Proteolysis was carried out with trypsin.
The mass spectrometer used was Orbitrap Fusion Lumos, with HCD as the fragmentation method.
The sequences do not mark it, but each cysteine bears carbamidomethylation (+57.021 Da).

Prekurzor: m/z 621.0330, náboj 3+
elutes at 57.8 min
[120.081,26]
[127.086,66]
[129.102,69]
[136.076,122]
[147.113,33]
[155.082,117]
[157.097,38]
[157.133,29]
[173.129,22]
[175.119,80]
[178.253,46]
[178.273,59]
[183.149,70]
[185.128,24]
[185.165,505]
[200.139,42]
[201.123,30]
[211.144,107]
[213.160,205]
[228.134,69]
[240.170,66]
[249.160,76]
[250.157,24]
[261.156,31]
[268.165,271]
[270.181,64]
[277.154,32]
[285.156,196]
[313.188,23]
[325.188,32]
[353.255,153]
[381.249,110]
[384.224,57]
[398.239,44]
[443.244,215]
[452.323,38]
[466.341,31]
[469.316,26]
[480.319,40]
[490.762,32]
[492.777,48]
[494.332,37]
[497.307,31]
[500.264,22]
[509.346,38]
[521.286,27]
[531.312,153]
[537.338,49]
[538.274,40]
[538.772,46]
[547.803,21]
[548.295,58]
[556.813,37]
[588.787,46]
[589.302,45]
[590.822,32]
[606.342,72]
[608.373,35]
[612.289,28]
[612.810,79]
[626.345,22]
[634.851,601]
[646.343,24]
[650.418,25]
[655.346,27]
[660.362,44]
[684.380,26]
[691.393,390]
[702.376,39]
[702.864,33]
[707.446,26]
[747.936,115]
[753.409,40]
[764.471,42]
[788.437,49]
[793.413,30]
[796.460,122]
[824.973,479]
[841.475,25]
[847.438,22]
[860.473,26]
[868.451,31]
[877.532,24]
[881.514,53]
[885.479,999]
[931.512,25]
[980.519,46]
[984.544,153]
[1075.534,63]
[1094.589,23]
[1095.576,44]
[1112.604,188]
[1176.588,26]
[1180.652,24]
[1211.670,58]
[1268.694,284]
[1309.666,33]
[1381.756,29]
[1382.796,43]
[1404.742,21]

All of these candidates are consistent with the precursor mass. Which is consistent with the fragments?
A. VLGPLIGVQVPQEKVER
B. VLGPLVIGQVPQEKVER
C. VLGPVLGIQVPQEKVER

A; VLGPLIGVQVPQEKVER. Number of matched b and y ions: 20 for A, 18 for B and 15 for C.

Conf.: 99%
Assignments:
| m/z | ion |
|---|---|
| 175.119 | y1 |
| 660.362 | y5 |
| 885.479 | y7 |
| 443.244 | y7++ |
| 984.544 | y8 |
| 492.777 | y8++ |
| 1112.604 | y9 |
| 1211.670 | y10 |
| 606.342 | y10++ |
| 1268.694 | y11 |
| 634.851 | y11++ |
| 691.393 | y12++ |
| 747.936 | y13++ |
| 796.460 | y14++ |
| 531.312 | y14+++ |
| 824.973 | y15++ |
| 881.514 | y16++ |
| 213.160 | b2 |
| 270.181 | b3 |
| 480.319 | b5 |
| 650.418 | b7 |
| 868.451 | y7-NH3 |
| 1094.589 | y9-H2O |
| 1095.576 | y9-NH3 |
| 547.803 | y9-H2O++ |
| 548.295 | y9-NH3++ |
| 185.165 | a2 |
| 452.323 | a5 |
| 127.086 | internal-GP-CO |
| 129.102 | internal-GV-CO |
| 155.082 | internal-GP |
| 157.097 | internal-GV |
| 183.149 | internal-PL-CO |
| 200.139 | internal-VQ-CO |
| 211.144 | internal-PL |
| 228.134 | internal-VQ |
| 268.165 | internal-LGP |
| 285.156 | internal-GVQ |
| 325.188 | internal-QVP |
| 381.249 | internal-LGPL |
| 384.224 | internal-GVQV |
| 398.239 | internal-IGVQ |
| 608.373 | internal-PLIGVQ |
Likely interfering peptide: IYSTAFTPMYHAVTTR/3 at m/z 620.31, with b2 277.154, y6 684.380, y7 847.438, y9 1075.534, y10 1176.588